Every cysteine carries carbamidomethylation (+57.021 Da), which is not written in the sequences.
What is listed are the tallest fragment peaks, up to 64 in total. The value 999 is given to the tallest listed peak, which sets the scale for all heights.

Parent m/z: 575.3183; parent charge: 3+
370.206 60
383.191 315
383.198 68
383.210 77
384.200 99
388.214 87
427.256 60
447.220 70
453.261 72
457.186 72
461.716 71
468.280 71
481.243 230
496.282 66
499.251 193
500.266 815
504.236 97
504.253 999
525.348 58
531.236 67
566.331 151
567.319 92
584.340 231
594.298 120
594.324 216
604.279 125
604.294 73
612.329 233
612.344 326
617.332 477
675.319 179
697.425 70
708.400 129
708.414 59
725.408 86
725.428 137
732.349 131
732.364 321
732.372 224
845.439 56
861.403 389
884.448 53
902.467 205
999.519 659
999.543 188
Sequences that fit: {"EALGQLIPGLDIGSQGR": "99%"}
Mods: none | Molecular formula: C74H126N22O25 | Error: +3.8 ppm | Explained intensity: 63% | Bond coverage: 8 of 16 | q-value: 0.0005 | Residues whose order the peaks leave open: E1-Q5, G13-R17
Annotated peaks: ALGQ internal (370.206) | PGLD internal (383.191) | b5-H2O (481.243) | b5 (499.251) | y10 2+ (500.266) | y5 (504.253) | a6 (584.340) | b6-H2O (594.324) | b6 (612.329) | y6 (617.332) | a7 (697.425) | b7-NH3 (708.400) | b7 (725.428) | y7 (732.364) | y8 (845.439) | y9-H2O (884.448) | y9 (902.467) | y10 (999.519)

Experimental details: Protease for the digest: trypsin. Mass spectrometer used: timsTOF HT.